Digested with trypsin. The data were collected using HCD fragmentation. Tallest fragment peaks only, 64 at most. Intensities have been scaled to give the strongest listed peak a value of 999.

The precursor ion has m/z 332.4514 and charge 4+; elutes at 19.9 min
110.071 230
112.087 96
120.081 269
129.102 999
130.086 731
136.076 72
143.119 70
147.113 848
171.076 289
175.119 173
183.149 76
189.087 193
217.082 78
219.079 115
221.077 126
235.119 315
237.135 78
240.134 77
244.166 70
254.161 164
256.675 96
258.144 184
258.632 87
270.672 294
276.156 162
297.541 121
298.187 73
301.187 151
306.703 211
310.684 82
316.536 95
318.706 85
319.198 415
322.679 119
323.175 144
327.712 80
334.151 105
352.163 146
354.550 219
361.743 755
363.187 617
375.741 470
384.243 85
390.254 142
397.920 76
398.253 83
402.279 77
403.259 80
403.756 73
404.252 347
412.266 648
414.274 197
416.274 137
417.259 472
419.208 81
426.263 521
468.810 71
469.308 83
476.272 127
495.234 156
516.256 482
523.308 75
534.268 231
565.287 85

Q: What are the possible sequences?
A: RLNRPLTLSEK [very strong]

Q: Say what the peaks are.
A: 112.087 imm(R-NH3); 129.102 y1-H2O; 130.086 y1-NH3; 147.113 y1; 258.144 y2-H2O; 270.672 b4 2+; 276.156 y2; 310.684 b5-NH3 2+; 319.198 b5 2+; 363.187 y3; 375.741 b6 2+; 417.259 b7-H2O 2+; 426.263 b7 2+; 476.272 y4; 523.308 b4-NH3